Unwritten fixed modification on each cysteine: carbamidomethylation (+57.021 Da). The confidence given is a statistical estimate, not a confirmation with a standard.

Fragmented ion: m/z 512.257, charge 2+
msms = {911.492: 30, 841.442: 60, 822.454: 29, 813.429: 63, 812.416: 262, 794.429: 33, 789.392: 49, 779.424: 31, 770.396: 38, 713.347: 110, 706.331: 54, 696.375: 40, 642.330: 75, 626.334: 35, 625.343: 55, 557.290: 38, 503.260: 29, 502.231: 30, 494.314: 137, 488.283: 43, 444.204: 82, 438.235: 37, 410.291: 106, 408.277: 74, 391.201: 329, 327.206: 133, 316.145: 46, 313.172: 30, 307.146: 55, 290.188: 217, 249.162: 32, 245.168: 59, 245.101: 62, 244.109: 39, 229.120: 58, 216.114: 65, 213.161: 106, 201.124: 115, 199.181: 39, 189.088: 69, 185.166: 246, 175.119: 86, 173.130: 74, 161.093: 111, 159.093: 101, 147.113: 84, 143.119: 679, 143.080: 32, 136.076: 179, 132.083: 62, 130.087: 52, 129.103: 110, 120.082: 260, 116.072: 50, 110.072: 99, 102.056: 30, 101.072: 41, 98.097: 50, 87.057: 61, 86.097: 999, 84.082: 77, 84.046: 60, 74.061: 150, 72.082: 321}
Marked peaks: none
Assignment: unknown
Neutral mass: 1022.499 Da

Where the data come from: The biological source of the sample is Homo sapiens. The sample: material: kidney biopsy, formalin-fixed paraffin-embedded; clinical group: focal segmental glomerulosclerosis (children). Proteolysis was carried out with trypsin. Instrument = Q Exactive HF; fragmentation = HCD.